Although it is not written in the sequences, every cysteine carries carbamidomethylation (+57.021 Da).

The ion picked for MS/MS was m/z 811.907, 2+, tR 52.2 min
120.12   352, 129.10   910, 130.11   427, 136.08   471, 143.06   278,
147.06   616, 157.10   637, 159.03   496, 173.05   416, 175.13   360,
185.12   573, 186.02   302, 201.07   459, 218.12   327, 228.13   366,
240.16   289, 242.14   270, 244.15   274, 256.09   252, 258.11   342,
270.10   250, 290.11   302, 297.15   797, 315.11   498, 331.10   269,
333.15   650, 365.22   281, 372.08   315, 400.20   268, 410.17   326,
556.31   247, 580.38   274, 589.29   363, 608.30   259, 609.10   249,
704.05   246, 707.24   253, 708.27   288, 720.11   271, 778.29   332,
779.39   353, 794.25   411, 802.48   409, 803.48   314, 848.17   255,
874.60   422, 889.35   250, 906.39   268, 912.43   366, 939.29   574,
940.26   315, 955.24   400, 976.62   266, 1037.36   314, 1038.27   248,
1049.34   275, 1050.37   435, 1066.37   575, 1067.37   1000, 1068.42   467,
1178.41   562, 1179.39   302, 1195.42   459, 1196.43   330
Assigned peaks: y1 +K at 147.06; y2 +A at 218.12; y3 +I at 331.10; y5 +NY at 608.30; y8 +ESD at 939.29; y9 +Q at 1067.37; y10 +Q at 1195.42; b3 +GGI at 228.13; b4 +S at 315.11; b6 +IQ at 556.31; y1-H2O at 129.10; y9-H2O at 1049.34; b4-H2O at 297.15; b5-H2O at 410.17; a5 at 400.20; precursor-H2O 2+ at 802.48; imm(Y) at 136.08; y8 isotope at 940.26; y9 isotope at 1068.42; y10 isotope at 1196.43
First choice: GGISIQQESDNYIAK 0.99
Modified residues: none; Chemical formula: C69H111N19O26; Theoretical neutral mass: 1621.7948 Da; Matched intensity: 37%; Backbone bonds with an ion: 9 of 14; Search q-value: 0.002

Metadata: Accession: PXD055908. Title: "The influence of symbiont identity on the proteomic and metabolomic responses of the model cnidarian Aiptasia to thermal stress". Derived from Exaiptasia diaphana. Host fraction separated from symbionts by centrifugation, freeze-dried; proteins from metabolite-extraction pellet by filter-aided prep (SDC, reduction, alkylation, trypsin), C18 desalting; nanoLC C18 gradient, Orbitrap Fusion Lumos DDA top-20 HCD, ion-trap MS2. Recorded for this sample: material: host tissue fraction (symbionts removed). Enzymatic digestion was performed using trypsin. Fragmentation was carried out by HCD, with Orbitrap Fusion Lumos as the instrument. Fragment masses are of low resolution, good to about 0.5 m/z.